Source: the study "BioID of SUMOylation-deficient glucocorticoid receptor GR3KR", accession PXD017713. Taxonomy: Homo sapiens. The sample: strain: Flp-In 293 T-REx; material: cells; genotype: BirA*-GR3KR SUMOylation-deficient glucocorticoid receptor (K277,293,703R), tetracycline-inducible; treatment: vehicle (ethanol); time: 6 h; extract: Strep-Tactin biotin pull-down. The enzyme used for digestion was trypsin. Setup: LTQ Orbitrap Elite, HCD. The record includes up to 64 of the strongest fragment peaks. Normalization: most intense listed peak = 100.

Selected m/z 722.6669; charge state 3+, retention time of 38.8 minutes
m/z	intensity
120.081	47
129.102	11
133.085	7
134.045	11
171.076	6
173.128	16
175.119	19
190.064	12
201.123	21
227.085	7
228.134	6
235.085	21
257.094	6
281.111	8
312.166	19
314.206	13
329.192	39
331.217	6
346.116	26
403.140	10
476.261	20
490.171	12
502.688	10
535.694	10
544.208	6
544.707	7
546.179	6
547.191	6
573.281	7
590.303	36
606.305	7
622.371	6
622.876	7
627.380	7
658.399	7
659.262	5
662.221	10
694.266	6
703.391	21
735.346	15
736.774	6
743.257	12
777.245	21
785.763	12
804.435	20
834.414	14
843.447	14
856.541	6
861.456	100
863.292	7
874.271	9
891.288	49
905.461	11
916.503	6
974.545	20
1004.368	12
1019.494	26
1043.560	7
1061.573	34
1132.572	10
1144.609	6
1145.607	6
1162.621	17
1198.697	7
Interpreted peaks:
imm F	120.081
internal-SL-CO	173.128
y(1)	175.119
a(1)	190.064
internal-SL	201.123
internal-NL	228.134
y(3)-NH3	312.166
y(3)	329.192
b(2)	346.116
b(3)	403.140
y(4)	476.261
b(4)	490.171
b(5)	547.191
y(5)-NH3	573.281
y(5)	590.303
b(6)	662.221
y(6)	703.391
b(7)	777.245
y(7)	804.435
y(8)-H2O	843.447
y(8)	861.456
a(8)	863.292
b(8)	891.288
y(9)	974.545
b(9)	1004.368
y(10)-H2O	1043.560
y(10)	1061.573
y(11)-H2O	1144.609
y(11)-H2O M+1	1145.607
y(11)	1162.621
Proposed peptide: [+57.0215]-C[+57.0215]QGSGDDNLTSLGTLNFPGR 70%; or something unlisted 30%
Observed mass: 2164.979 Da